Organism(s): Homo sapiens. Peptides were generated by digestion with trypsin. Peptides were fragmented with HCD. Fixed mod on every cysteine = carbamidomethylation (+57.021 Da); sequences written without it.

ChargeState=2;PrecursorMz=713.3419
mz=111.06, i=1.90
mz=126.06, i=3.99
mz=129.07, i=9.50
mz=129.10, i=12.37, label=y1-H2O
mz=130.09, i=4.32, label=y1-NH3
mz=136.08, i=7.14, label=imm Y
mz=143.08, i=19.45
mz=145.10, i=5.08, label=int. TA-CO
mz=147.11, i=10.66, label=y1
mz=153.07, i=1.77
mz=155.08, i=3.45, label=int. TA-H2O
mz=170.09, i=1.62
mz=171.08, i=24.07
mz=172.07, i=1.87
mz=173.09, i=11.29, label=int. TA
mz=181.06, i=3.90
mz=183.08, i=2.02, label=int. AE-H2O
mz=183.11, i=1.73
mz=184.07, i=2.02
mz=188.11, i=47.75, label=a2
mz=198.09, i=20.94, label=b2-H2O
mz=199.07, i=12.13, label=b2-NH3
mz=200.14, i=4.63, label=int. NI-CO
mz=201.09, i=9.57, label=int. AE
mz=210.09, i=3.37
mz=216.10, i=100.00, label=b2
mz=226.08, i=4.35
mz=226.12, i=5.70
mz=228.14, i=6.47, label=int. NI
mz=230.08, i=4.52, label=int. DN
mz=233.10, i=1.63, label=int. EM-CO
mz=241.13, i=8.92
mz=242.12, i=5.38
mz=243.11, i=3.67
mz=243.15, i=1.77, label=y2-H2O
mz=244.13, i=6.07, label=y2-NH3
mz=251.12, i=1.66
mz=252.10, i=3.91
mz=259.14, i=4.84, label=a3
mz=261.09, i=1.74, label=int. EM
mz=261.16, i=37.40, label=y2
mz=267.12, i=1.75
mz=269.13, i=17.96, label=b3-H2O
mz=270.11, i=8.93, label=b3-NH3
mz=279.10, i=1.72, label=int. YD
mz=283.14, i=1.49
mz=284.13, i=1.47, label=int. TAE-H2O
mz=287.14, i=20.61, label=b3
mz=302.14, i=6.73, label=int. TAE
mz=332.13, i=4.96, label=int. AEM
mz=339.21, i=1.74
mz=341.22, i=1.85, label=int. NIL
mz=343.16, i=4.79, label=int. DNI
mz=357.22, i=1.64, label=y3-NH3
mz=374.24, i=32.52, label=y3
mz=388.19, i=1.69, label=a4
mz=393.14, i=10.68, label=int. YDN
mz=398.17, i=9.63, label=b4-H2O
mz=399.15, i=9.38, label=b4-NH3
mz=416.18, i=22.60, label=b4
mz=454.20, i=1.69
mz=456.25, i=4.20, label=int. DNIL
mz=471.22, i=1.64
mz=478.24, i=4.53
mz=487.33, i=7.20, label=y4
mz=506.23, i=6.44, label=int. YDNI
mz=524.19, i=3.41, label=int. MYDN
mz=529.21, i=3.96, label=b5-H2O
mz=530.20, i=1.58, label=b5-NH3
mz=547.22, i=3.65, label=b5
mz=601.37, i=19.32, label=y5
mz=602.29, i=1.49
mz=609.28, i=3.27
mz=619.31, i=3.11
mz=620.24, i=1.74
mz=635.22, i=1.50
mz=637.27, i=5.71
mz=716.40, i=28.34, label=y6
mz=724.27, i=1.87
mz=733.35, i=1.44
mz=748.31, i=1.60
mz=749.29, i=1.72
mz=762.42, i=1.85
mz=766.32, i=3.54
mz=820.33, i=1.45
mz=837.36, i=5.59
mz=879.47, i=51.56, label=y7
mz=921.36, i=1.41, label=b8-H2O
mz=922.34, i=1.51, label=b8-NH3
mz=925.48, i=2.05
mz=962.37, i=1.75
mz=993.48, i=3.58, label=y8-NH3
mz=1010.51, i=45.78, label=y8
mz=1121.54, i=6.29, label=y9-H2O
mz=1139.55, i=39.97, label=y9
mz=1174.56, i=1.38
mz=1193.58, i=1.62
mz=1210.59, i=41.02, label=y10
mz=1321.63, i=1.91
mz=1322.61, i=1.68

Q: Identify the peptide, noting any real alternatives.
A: NTAEMYDNILNK, firm, 99%

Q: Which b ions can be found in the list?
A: b2, b3, b4 and b5.

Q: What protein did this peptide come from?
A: Serine/threonine-protein kinase Sgk1 (SGK1, O00141), residues 301 to 312.